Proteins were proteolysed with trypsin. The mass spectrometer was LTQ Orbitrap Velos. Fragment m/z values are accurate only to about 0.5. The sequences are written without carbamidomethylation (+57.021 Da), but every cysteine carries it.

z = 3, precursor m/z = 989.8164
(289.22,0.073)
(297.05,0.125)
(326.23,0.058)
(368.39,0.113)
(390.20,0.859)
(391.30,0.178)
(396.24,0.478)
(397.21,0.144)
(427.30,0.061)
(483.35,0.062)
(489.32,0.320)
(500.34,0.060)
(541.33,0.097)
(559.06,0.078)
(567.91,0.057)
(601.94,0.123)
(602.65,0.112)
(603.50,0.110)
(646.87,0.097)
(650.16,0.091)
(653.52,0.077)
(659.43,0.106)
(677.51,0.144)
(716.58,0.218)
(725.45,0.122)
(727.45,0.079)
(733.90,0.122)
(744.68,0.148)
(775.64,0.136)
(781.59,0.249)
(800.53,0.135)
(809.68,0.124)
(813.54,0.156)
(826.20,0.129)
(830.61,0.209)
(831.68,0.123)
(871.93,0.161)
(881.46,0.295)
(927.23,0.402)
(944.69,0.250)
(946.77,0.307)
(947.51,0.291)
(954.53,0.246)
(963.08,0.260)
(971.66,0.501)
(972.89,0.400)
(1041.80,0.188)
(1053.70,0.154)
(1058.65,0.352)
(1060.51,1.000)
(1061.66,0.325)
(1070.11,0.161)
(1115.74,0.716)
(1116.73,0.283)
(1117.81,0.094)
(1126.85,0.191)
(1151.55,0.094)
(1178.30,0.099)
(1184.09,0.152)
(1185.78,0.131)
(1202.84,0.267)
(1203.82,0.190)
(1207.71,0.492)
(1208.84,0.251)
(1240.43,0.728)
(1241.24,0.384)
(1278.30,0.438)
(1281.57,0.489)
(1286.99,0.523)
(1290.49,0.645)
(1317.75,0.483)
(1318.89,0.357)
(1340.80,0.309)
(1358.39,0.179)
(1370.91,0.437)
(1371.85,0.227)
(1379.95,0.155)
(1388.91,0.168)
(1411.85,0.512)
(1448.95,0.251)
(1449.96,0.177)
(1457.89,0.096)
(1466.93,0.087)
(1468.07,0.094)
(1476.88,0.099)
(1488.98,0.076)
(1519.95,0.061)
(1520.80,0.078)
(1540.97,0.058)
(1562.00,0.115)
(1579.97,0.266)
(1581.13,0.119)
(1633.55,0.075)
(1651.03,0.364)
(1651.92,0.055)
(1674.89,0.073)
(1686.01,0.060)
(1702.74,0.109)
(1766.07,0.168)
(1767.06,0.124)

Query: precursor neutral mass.
Take the m/z, subtract 1.00728, multiply what remains by 3, and you get 2966.427 Da.

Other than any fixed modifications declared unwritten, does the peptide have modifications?
No.

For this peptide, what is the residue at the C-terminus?
That is lysine (K).

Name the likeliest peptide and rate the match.
APQVPCFFIFGDSLADSGNNNNLVTAAK
Reliability: 99%

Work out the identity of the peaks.
  289.22 y(3)
  297.05 b(3)
  390.20 y(4)
  391.30 y(4) M+1
  396.24 b(4)
  397.21 b(4) M+1
  489.32 y(5)
  601.94 y(12)++
  602.65 y(6)
  653.52 b(6)
  659.43 y(13)++
  716.58 y(7)
  781.59 b(14)-H2O++
  800.53 b(7)
  813.54 y(8)-NH3
  826.20 b(15)++
  830.61 y(8)
  831.68 y(8) M+1
  927.23 b(17)++
  944.69 y(9)
  946.77 b(18)-H2O++
  947.51 b(8)
  954.53 y(19)++
  1058.65 y(10)
  1060.51 b(9)
  1061.66 b(9) M+1
  1115.74 y(11)
  1116.73 y(11) M+1
  1126.85 b(21)++
  1202.84 y(12)
  1203.82 y(12) M+1
  1207.71 b(10)
  1208.84 b(10) M+1
  1240.43 b(23)++
  1286.99 y(24)++
  1317.75 y(13)
  1318.89 y(13) M+1
  1388.91 y(14)
  1448.95 y(27)++
  1466.93 b(13)
  1468.07 b(13) M+1
  1579.97 b(14)
  1581.13 b(14) M+1
  1651.03 b(15)
  1651.92 b(15) M+1
  1686.01 y(17)-H2O
  1766.07 b(16)
  1767.06 b(16) M+1

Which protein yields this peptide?
GDSL-motif lipase/hydrolase family protein (A9PEI0, Populus trichocarpa), residues 28 to 55; number of other genes with the same peptide: 16.

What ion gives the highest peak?
The m/z 1060.51 peak is b(9), meaning the first 9 residues (APQVPCFFI), charge 1+.